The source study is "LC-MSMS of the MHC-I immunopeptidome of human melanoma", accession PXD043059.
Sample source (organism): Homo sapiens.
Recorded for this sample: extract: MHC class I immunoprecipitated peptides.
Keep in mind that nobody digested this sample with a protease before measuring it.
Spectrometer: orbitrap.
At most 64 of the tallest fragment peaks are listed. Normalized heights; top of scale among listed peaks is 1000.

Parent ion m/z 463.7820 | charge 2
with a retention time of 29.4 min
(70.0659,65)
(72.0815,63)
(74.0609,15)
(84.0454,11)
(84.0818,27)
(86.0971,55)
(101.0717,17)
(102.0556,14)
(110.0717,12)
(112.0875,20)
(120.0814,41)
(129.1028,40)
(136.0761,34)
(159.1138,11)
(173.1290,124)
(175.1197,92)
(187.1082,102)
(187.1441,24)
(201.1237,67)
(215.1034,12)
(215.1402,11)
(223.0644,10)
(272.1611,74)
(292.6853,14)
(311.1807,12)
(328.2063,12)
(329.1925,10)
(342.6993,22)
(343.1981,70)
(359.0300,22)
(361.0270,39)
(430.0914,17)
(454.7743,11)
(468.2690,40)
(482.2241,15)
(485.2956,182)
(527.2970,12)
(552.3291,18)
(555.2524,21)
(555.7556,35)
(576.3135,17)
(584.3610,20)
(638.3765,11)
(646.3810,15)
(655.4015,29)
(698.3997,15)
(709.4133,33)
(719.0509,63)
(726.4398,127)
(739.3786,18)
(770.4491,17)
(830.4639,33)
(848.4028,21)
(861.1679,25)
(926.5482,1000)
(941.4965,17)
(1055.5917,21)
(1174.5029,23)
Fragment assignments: imm. P = 70.0659 | imm. V = 72.0815 | imm. L/I = 86.0971 | imm. R-17 = 112.0875 | a2 = 173.1290 | y1 = 175.1197 | b2 = 201.1237 | b3 = 272.1611 | y5^2+ = 292.6853 | int PGR = 311.1807 | y6^2+ = 328.2063 | b4 = 343.1981 | parent-18^2+ = 454.7743 | y4-17 = 468.2690 | y4 = 485.2956 | y5 = 584.3610 | y6-17 = 638.3765 | y6 = 655.4015 | y7-17 = 709.4133 | y7 = 726.4398
Peptide call: SIAAVPGRR
How sure: 99%
Alternative assignments: -
Mods: none
Calculated monoisotopic mass: 925.5457 Da
Precursor error: +4.0 ppm
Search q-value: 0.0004
Protein: Bromodomain adjacent to zinc finger domain protein 2A (BAZ2A, Q9UIF9)
Protein positions: 1061-1069
Species: Homo sapiens
Precursor neutral mass: 925.549 Da